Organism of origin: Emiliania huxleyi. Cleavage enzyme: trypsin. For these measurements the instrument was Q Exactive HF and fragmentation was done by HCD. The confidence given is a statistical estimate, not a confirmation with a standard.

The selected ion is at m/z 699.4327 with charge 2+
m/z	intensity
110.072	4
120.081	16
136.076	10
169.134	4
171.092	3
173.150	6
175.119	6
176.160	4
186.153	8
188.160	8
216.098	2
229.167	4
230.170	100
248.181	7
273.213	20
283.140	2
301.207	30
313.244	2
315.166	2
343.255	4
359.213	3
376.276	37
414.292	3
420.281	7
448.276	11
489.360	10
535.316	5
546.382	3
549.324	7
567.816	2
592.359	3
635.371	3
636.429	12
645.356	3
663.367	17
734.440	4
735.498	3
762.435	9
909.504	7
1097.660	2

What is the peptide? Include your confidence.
{"[TMT6plex]-AFTNVFIK[TMT6plex]": 0.99}

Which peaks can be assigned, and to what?
376.276 y1+
489.360 y2+
636.429 y3+
735.498 y4+
1097.660 y7+
301.207 b1+
448.276 b2+
549.324 b3+
663.367 b4+
762.435 b5+
909.504 b6+
645.356 b4-H2O+
273.213 a1+
420.281 a2+
635.371 a4+
734.440 a5+
216.098 internal TN
315.166 internal TNV
120.081 immonium F
230.170 whole tag

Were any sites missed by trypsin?
No, none.

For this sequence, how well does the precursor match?
The theoretical value, m/z 699.4315, yields a relative error of +1.7 ppm.

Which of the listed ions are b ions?
b1, b2, b3, b4, b5 and b6.

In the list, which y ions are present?
y1, y2, y3, y4 and y7.